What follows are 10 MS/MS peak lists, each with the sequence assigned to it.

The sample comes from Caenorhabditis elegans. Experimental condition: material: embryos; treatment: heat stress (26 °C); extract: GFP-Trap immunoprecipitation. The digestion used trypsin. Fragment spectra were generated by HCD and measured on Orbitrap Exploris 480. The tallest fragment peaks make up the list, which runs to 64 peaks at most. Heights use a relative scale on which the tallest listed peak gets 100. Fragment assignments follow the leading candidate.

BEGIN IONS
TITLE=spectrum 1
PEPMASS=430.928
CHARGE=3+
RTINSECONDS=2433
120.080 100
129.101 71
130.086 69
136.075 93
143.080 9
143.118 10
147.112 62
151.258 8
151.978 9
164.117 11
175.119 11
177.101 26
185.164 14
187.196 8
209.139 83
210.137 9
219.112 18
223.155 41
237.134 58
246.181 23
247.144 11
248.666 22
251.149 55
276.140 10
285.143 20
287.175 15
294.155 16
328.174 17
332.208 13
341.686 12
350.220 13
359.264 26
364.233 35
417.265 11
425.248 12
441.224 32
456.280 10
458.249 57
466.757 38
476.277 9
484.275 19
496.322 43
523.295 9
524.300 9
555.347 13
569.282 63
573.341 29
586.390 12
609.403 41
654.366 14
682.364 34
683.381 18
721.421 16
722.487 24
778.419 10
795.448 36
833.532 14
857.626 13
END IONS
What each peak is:
mz,ion
147.112,y1 +K
246.181,y2 +V
359.264,y3 +I
496.322,y4 +H
248.666,y4++
609.403,y5 +L
722.487,y6 +L
237.134,b2 +HV
294.155,b3 +G
441.224,b4 +F
569.282,b5 +Q
285.143,b5++
682.364,b6 +L
341.686,b6++
795.448,b7 +L
466.757,b8++ +H
523.295,b9++ +I
129.101,y1-H2O
130.086,y1-NH3
833.532,y7-NH3
417.265,y7-NH3++
276.140,b5-H2O++
778.419,b7-NH3
458.249,b8-NH3++
209.139,a2
654.366,a6
425.248,precursor-NH3+++
223.155,int LH-CO
251.149,int LH
350.220,int HIV
364.233,int LLH
120.080,immonium F
Putative peptide: HVGFQLLHIVK, 0.99
PTMs: none; Formula: C62H99N17O13; Explained intensity: 73%

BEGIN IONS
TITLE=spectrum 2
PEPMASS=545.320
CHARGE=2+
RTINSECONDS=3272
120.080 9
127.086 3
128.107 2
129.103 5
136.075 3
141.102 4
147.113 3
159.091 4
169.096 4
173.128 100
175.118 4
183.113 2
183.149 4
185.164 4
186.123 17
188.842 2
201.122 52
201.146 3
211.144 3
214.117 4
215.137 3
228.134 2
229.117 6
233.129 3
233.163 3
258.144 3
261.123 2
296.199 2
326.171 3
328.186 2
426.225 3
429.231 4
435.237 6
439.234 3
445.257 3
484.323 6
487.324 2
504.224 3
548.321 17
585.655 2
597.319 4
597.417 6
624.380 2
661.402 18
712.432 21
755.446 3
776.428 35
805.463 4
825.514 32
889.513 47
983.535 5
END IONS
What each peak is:
mz,ion
175.118,y1 +R
435.237,y3 +M[Oxidation]L
548.321,y4 +L
661.402,y5 +I
776.428,y6 +D
889.513,y7 +I
445.257,y7++
201.122,b2 +TV
429.231,b4 +ID
484.323,y4-CH4SO
712.432,y6-CH4SO
825.514,y7-CH4SO
183.113,b2-H2O
296.199,b3-H2O
173.128,a2
229.117,int ID
233.129,int LM[Oxidation]-CO
261.123,int LM[Oxidation]
328.186,int VID
Putative peptide: TVIDILM[Oxidation]LR, 0.99
PTMs: oxidation on M7; Formula: C48H88N12O14S; Explained intensity: 74%

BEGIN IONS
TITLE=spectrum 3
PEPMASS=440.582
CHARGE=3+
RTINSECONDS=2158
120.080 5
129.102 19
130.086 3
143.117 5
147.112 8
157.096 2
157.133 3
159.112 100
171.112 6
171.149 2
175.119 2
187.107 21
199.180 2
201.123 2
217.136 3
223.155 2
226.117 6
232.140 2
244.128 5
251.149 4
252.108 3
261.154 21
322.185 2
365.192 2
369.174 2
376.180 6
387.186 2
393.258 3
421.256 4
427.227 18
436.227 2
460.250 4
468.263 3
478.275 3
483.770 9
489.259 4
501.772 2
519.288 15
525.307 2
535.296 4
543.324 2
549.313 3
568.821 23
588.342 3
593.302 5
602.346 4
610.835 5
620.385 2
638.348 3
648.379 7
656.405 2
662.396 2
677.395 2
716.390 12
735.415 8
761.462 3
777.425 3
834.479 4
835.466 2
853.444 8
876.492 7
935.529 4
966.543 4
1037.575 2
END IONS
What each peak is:
mz,ion
175.119,y1 +R
232.140,y2 +G
460.250,y4 +VE
588.342,y5 +K
735.415,y6 +F
834.479,y7 +V
935.529,y8 +T
468.263,y8++
610.835,y11++ +GDI
157.096,b2 +VG
129.102,a2
244.128,a3
120.080,immonium F
Putative peptide: VGDITVFKVEGR, 0.90
PTMs: none; Formula: C59H98N16O18; Explained intensity: 15%

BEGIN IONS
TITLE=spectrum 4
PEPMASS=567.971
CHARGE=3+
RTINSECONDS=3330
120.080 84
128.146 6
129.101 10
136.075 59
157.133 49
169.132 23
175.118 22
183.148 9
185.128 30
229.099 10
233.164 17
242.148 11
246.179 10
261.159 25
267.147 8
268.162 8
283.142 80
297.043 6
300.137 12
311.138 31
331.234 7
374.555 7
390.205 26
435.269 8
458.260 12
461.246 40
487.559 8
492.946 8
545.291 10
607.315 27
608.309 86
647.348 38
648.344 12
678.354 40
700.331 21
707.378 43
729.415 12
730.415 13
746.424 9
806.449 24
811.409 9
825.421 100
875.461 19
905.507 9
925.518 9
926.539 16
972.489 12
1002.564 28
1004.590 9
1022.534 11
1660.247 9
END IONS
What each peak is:
mz,ion
175.118,y1 +R
390.205,y3 +TN
461.246,y4 +A
608.309,y5 +F
707.378,y6 +V
806.449,y7 +V
905.507,y8 +V
1002.564,y9 +P
185.128,b2 +AL
700.331,b7
157.133,a2
268.162,int APV
300.137,int PMA
120.080,immonium F
Putative peptide: ALESPMAPVVVFATNR, 0.99
PTMs: none; Formula: C76H124N20O22S; Explained intensity: 40%

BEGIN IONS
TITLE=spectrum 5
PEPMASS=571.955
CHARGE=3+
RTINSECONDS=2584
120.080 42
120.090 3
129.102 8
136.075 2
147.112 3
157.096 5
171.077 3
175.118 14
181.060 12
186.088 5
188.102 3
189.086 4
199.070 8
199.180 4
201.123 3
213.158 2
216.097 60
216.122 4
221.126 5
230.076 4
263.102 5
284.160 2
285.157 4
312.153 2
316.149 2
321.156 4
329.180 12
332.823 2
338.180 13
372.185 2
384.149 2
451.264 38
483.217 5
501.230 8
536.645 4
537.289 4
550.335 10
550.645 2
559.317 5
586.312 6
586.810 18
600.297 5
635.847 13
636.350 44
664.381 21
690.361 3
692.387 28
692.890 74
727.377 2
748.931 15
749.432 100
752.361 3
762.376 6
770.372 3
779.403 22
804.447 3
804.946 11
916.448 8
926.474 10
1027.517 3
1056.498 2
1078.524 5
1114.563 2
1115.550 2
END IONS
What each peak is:
mz,ion
175.118,y1 +R
338.180,y2 +Y
451.264,y3 +I
550.335,y4 +V
664.381,y5 +N
779.403,y6 +D
926.474,y7 +F
1027.517,y8 +T
1114.563,y9 +S
157.096,b2 +VG
285.157,b3 +Q
372.185,b4 +S
501.230,b5 +E
600.297,b6 +V
321.156,y2-NH3
762.376,y6-NH3
483.217,b5-H2O
770.372,b8-H2O
129.102,a2
316.149,int SEV
120.080,immonium F
136.075,immonium Y
Putative peptide: VGQSEVSTFDNVIYR, 0.99
PTMs: none; Formula: C75H116N20O26; Explained intensity: 31%

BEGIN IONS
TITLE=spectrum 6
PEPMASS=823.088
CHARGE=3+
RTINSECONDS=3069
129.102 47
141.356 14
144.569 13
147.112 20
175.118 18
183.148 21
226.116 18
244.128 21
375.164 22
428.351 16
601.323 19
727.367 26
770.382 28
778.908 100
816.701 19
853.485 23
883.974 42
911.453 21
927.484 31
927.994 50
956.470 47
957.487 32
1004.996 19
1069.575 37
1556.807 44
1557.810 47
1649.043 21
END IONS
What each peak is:
mz,ion
147.112,y1 +K
727.367,y6
956.470,y8 +TQ
1069.575,y9 +L
1556.807,y13
778.908,y13++
883.974,y15++ +PL
927.484,y16++ +S
911.453,b9
244.128,y2-H2O
770.382,y13-NH3++
129.102,a2
375.164,int PYN
927.994,y16++ 13C
1557.810,y13 13C
Putative peptide: VGNDDISPLPYNLLTQQHISDK, 0.90
PTMs: none; Formula: C108H171N29O37; Explained intensity: 71%

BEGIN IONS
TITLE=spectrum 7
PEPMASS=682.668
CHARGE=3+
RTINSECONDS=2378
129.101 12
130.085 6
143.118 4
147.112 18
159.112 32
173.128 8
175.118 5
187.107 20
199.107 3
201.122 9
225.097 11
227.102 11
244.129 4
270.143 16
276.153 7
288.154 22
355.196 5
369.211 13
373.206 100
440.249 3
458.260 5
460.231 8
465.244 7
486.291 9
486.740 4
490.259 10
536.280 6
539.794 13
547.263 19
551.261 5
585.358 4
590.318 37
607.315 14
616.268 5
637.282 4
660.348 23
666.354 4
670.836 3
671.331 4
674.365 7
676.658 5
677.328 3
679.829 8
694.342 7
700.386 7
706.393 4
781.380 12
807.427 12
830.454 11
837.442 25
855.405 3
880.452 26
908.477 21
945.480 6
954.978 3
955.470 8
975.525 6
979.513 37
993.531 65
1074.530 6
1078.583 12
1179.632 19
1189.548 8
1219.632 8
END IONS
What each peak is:
mz,ion
175.118,y1 +R
460.231,y4 +PGM
547.263,y5 +S
660.348,y6 +I
830.454,y8 +GI
945.480,y9 +D
1074.530,y10 +E
1189.548,y11 +D
954.978,y17++
225.097,b2 +HS
616.268,b5 +LYD
486.740,b8++ +KLD
551.261,b9++ +E
637.282,b11++ +DG
676.658,precursor-H2O+++
Putative peptide: HSLYDKLDEDGIISPGMR, 0.99
PTMs: none; Formula: C88H140N24O30S; Explained intensity: 15%

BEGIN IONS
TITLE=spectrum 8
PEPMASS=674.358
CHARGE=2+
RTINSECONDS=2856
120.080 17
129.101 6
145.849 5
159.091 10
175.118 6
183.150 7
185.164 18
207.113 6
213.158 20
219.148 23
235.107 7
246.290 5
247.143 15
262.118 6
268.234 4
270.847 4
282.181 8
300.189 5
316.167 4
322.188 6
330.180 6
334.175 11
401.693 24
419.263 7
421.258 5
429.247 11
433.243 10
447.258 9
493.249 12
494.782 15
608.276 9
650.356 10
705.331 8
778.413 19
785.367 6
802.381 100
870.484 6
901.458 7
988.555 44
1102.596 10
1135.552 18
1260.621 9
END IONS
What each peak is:
mz,ion
175.118,y1 +R
322.188,y2 +F
493.249,y4 +GN
608.276,y5 +D
705.331,y6 +P
802.381,y7 +P
401.693,y7++
901.458,y8 +V
1135.552,y10 +SF
213.158,b2 +VL
300.189,b3 +S
447.258,b4 +F
785.367,y7-NH3
282.181,b3-H2O
429.247,b4-H2O
185.164,a2
419.263,a4
207.113,int SF-CO
219.148,int FV-CO
235.107,int SF
247.143,int FV
262.118,int NF
316.167,int SFV-H2O
334.175,int SFV
120.080,immonium F
Putative peptide: VLSFVPPDGNFR, 0.99
PTMs: none; Formula: C63H94N16O17; Explained intensity: 68%

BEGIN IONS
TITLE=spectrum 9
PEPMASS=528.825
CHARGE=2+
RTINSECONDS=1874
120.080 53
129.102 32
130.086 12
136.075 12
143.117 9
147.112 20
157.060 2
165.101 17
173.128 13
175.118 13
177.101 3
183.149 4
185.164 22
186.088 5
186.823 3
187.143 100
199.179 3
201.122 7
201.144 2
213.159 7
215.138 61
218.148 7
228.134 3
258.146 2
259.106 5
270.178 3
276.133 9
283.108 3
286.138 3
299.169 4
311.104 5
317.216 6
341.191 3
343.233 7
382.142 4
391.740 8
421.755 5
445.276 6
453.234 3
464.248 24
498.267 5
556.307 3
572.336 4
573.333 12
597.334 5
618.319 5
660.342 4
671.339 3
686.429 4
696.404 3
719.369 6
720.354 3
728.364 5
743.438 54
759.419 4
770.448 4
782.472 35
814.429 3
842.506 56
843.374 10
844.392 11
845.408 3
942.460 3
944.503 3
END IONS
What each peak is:
mz,ion
147.112,y1 +K
317.216,y3 +AV
445.276,y4 +Q
573.333,y5 +Q
743.438,y7 +GI
842.506,y8 +V
421.755,y8++
215.138,b2 +TL
129.102,y1-H2O
130.086,y1-NH3
556.307,y5-NH3
187.143,a2
185.164,int LV-CO
213.159,int LV
270.178,int LVG
299.169,int GIQ
Putative peptide: TLVGIQQAVK, 0.98
PTMs: none; Formula: C47H85N13O14; Explained intensity: 53%

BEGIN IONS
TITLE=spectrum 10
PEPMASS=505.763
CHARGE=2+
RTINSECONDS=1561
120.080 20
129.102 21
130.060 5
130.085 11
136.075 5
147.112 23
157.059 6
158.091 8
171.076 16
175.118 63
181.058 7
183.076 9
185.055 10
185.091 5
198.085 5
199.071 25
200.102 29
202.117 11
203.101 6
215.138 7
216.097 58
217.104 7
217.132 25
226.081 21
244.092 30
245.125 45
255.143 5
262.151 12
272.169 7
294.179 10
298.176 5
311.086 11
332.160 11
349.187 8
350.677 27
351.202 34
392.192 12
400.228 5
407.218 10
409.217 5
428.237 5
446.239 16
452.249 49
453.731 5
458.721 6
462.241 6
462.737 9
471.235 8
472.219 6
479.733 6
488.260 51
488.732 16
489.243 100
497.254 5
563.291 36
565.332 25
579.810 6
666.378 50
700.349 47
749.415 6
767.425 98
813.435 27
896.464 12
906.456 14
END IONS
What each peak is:
mz,ion
147.112,y1 +K
294.179,y2 +F
351.202,y3 +G
452.249,y4 +T
565.332,y5 +L
666.378,y6 +T
767.425,y7 +T
896.464,y8 +E
244.092,b2 +NE
129.102,y1-H2O
130.085,y1-NH3
749.415,y7-H2O
226.081,b2-H2O
216.097,a2
120.080,immonium F
Putative peptide: NETTLTGFK, 0.99
PTMs: none; Formula: C44H71N11O16; Explained intensity: 37%